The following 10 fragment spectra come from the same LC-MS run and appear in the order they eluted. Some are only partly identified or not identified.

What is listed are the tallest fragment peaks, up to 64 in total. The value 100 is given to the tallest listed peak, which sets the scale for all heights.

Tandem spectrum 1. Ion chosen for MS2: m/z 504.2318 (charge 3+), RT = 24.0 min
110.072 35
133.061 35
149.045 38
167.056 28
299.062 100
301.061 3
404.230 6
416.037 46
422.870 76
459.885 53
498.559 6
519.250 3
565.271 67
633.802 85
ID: DQHNRPQDDTAGR as its M+1 isotope (0.90)
Calculated mass: 1508.6716 Da
Taxon: Pseudomonas putida
Peak labels:
110.072: imm H
404.230: y4
422.870: y11^3+
519.250: y5
565.271: y10^2+
633.802: y11^2+

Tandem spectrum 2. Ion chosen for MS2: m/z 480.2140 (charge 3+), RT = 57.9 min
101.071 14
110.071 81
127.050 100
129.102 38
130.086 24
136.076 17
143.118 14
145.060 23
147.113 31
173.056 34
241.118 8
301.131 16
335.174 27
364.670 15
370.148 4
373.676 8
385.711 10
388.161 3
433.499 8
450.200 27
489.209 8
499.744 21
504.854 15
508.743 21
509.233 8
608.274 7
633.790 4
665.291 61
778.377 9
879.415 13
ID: GDSYHTIGGTN[Deamidated]GMK (0.98)
Calculated mass: 1437.6194 Da
Taxon: Pseudomonas putida
Peak labels:
110.071: imm H
129.102: y1-H2O
130.086: y1-NH3
136.076: imm Y
145.060: a2
147.113: y1
173.056: b2
301.131: internal YH
335.174: y3
370.148: internal SYH-H2O
388.161: internal SYH
450.200: y4
489.209: internal SYHT
499.744: y10-H2O^2+
508.743: y10^2+
608.274: y6
633.790: y12^2+
665.291: y7
778.377: y8
879.415: y9

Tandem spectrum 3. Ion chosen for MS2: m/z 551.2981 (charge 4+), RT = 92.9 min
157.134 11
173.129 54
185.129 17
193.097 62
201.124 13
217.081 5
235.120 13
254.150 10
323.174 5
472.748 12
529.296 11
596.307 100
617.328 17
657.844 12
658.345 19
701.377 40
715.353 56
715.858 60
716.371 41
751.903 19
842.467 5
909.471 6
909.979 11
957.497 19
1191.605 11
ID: IASITDVTPIPHN[Deamidated]GC[Carbamidomethyl]RPPKK (0.90)
Calculated mass: 2201.1627 Da
Taxon: Pseudomonas putida
Peak labels:
157.134: a2
185.129: b2
254.150: b3-H2O
596.307: y10^2+
701.377: y12^2+
751.903: y13^2+
842.467: y7
909.471: y16^2+
909.979: y16^2+ isotope
957.497: y8
1191.605: y10

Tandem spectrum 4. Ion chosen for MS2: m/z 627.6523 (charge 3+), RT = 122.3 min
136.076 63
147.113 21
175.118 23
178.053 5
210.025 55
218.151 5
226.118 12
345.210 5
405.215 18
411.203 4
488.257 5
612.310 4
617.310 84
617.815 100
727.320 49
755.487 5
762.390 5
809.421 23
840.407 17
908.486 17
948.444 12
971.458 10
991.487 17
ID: AGLRGPQEVMIGYSDSAK as its M+2 isotope (0.90)
Calculated mass: 1877.9305 Da
Taxon: Pseudomonas putida
Peak labels:
136.076: imm Y
147.113: y1
218.151: y2
405.215: b8^2+
727.320: y7
809.421: b8
840.407: y8
908.486: b9
971.458: y9

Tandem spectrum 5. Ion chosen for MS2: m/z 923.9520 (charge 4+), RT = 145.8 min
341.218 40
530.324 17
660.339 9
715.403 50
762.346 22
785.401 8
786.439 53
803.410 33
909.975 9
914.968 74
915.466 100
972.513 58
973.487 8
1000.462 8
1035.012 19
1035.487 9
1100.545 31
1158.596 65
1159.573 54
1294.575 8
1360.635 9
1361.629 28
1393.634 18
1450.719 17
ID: ARHPVFATTFQNAQAGSSQSLFEDQGEAGQGVQVK as its M+2 isotope (0.35); or ARHPVFATTFQNAQAGSSQSLFEDQ[Deamidated]GEAGQGVQVK as its M+1 isotope (0.10); or ARHPVFATTFQDAQAGSSQSLFEDQGEAGQGVQVK as its M+1 isotope (0.10)
Peak labels (first sequence):
530.324: y5
715.403: y7
785.401: b14^2+
786.439: y8
915.466: y9
972.513: y10
1035.012: b20-H2O^2+
1035.487: b20-NH3^2+
1100.545: b21^2+

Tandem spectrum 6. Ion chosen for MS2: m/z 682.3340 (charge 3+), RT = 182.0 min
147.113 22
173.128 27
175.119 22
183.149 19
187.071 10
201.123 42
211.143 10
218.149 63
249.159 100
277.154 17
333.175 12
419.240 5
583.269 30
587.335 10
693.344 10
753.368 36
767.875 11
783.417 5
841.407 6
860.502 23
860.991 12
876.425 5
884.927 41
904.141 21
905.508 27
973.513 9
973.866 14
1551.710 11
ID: YLSFDQIAEFREAAAN[Deamidated]AK (0.90)
Calculated mass: 2043.9902 Da
Taxon: Pseudomonas putida
Peak labels:
147.113: y1
187.071: internal AN[Deamidated]
201.123: y2-NH3
218.149: y2
249.159: a2
277.154: b2
333.175: y3
767.875: y14^2+
841.407: y15^2+
884.927: y16^2+

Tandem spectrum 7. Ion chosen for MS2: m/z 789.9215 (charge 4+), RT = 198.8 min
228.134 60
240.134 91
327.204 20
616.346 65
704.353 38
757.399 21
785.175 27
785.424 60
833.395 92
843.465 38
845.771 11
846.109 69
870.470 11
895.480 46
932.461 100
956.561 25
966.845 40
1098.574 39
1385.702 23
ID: EKNVFLQLNADKIAGKPENIVENMINGR as its M+2 isotope (0.45); or EKNVFLQLN[Deamidated]ADKIAGKPENIVENMINGR as its M+1 isotope (0.05); or EKN[Deamidated]VFLQLNADKIAGKPENIVENMINGR as its M+1 isotope (0.05)
Peak labels (first sequence):
228.134: internal LN
240.134: b2-H2O
327.204: internal NIV
704.353: y6
757.399: y13^2+
785.175: p-NH3^4+
785.424: p-NH3^4+ isotope
833.395: y7
895.480: y24^3+
932.461: y8
1385.702: y12

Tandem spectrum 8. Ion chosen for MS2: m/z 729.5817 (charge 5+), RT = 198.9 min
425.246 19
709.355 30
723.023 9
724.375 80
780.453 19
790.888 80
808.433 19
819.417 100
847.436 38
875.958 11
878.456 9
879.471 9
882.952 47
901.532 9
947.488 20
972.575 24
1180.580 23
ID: IKDLPADKQAEIEADIQALYAERPALAM[Oxidation]VNSDK as its M+1 isotope (0.60)
Peak labels:
709.355: y13^2+
790.888: y14^2+
819.417: b15^2+
847.436: y15^2+
875.958: b16^2+
882.952: y16^2+

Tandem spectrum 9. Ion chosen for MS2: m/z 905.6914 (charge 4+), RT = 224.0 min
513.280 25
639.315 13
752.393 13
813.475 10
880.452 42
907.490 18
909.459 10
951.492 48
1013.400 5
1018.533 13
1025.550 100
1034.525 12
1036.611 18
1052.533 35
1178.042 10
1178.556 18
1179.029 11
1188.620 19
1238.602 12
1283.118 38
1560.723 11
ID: TASHLEIGAATPLTDC[Carbamidomethyl]YAALNEEYPDFGALLHR as its M+3 isotope (0.90)
Calculated mass: 3615.7304 Da
Taxon: Pseudomonas putida
Peak labels:
513.280: y9^2+
639.315: b6
752.393: b7
813.475: y7
880.452: b9
951.492: b10
1025.550: y9
1034.525: b11-H2O
1052.533: b11
1178.042: y20^2+
1188.620: y10
1283.118: y22^2+

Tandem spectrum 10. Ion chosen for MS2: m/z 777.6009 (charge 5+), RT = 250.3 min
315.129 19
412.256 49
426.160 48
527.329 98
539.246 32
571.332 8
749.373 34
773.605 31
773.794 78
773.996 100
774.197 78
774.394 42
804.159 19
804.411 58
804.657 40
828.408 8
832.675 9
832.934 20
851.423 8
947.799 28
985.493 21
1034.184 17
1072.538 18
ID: QEGQIILFIDELHTMVGAGKGEGAMDAGNMLKPALAR as its M+2 isotope (0.55)
Peak labels:
315.129: b3
412.256: internal GQII
426.160: b4-NH3
527.329: y5
539.246: b5-NH3
571.332: y11^2+
773.794: p-NH3^5+
773.996: p-NH3^5+ isotope
774.197: p-NH3^5+ 2nd isotope
774.394: p-NH3^5+ 3rd isotope
828.408: y25^3+
851.423: y17^2+
1034.184: y30^3+

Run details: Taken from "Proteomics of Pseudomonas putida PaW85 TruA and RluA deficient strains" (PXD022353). The biological material was derived from Pseudomonas putida KT2440. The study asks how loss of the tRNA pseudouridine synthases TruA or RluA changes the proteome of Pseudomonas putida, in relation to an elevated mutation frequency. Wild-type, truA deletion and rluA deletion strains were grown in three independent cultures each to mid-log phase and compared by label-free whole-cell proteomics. The sample: strain: PaW85 (KT2440 isogenic); material: whole cells; genotype: rluA deletion; medium: M9 glucose + casamino acids; time: mid-log phase. The digestion used trypsin. Instrument: LTQ Orbitrap XL.